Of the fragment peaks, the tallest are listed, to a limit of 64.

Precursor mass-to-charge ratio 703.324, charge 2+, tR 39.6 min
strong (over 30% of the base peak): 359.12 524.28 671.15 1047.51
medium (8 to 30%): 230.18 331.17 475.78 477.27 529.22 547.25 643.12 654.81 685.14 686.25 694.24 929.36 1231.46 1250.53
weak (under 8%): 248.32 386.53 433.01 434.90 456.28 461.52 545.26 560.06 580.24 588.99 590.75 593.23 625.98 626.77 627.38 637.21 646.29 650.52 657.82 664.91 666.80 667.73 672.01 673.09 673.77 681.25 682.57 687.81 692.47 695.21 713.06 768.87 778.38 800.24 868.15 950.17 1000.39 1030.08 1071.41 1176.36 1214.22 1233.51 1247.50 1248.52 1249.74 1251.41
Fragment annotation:
477.27 → y4
475.78 → y8 2+
1047.51 → y9 +P
524.28 → y9 2+
359.12 → b1 +[TMT6plex]-E
456.28 → b2 +P
800.24 → b5 +PC[Carbamidomethyl]S
929.36 → b6 +E
1000.39 → b7 +A
1071.41 → b8 +A
1231.46 → b9 +C[Carbamidomethyl]
331.17 → a1
685.14 → a4
694.24 → precursor-H2O 2+
Top hit: [TMT6plex]-EPPC[Carbamidomethyl]SEAAC[Carbamidomethyl]R [99%]
Modified residues: a TMT 6/10/11-plex tag on the N-terminus, carbamidomethylation on C4 and carbamidomethylation on C9
Chemical formula: C53[13C]4H93N16[15N]O20S2
Theoretical neutral mass: 1404.6329 Da
Explained intensity: 46%
Protein: Ion-transporting P-type ATPase (PAPYR_2775, A0ABQ8UP26)
Protein's organism: Paratrimastix pyriformis
Neutral mass: 1404.633 Da

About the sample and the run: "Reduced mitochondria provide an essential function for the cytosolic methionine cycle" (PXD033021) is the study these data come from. The biological material was derived from Paratrimastix pyriformis. Experimental condition: material: cells; tmt channels: differential centrifugation subcellular fractions (LOPIT). The peptides come from proteins digested with trypsin. Spectra were recorded on Orbitrap Fusion using CID fragmentation. The fragment scans are low resolution (about ±0.5 m/z).